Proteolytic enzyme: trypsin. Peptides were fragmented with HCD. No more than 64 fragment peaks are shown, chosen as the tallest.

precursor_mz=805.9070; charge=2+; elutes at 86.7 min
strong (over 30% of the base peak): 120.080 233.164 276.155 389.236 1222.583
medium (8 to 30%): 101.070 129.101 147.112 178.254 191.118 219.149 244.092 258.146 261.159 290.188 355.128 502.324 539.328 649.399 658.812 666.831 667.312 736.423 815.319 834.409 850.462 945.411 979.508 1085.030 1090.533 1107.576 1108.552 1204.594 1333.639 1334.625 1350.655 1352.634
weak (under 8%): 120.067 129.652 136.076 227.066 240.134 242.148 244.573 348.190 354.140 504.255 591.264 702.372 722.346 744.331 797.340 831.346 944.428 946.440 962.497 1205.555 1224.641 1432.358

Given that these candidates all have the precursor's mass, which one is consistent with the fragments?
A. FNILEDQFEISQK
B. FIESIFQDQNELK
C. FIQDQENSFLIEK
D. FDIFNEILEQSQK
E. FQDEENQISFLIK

The peptide is FIQDQENSFLIEK (C).

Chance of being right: 0.99
Marked peaks: 101.070 is imm(Q); 120.080 is imm(F); 129.101 is y1-H2O; 147.112 is y1; 233.164 is a2; 242.148 is int. IQ; 244.092 is int. QD; 258.146 is y2-H2O; 261.159 is b2; 276.155 is y2; 348.190 is int. SFL; 389.236 is y3; 502.324 is y4; 504.255 is b4; 649.399 is y5; 666.831 is y11-H2O(2+); 667.312 is y11-NH3(2+); 736.423 is y6; 744.331 is b6-NH3; 850.462 is y7; 944.428 is b8-H2O; 945.411 is b8-NH3; 962.497 is y8-NH3; 979.508 is y8; 1090.533 is y9-NH3; 1107.576 is y9; 1204.594 is y10-H2O; 1205.555 is b10-NH3; 1222.583 is b10; 1333.639 is y11-NH3; 1350.655 is y11